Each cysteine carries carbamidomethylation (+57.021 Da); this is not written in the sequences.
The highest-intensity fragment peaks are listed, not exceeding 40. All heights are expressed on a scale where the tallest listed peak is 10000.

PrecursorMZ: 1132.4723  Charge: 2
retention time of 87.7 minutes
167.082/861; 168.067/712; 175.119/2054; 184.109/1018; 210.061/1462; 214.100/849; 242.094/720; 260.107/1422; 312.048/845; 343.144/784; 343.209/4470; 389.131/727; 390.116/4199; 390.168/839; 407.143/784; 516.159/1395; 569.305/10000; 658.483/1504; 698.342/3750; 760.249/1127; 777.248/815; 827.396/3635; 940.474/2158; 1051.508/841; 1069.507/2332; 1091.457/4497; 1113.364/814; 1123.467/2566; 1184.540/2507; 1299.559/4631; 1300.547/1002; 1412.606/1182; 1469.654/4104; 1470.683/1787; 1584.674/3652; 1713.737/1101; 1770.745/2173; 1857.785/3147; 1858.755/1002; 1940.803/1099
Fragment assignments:
175.119  y1
343.209  y3
569.305  y5
698.342  y6
827.396  y7
940.474  y8
1069.507  y9
1184.540  y10
1299.559  y11
1469.654  y13
1584.674  y14
1713.737  y15
1770.745  y16
1857.785  y17
260.107  b2
407.143  b3
1051.508  y9-H2O
242.094  b2-H2O
343.144  b3-CH4SO
389.131  b3-H2O
390.116  b3-NH3
777.248  b7-H2O
1123.467  parent-H2O++
Top candidate: QMM[Oxidation]SGEDGLDDEIEEPEPAR
ID confidence: firm, 98%
Modified residues: oxidation on M3 | Chemical formula: C90H142N24O40S2 | Calculated monoisotopic mass: 2262.9257 Da | Precursor mass error: +1.9 ppm | Bond coverage: 15 of 19 | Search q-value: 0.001 | Protein match: ABC-type antigen peptide transporter (haf-9, O44897) | Taxon: Caenorhabditis elegans | Order taken from the database: Q1-M2, G8-L9, P16-E17, P18-A19

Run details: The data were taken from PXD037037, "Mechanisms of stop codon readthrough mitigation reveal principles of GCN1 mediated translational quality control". Species in the dataset: Caenorhabditis elegans and Homo sapiens. Enzyme used for proteolysis: trypsin. The measurements used Q Exactive HF as the mass spectrometer and HCD for fragmentation.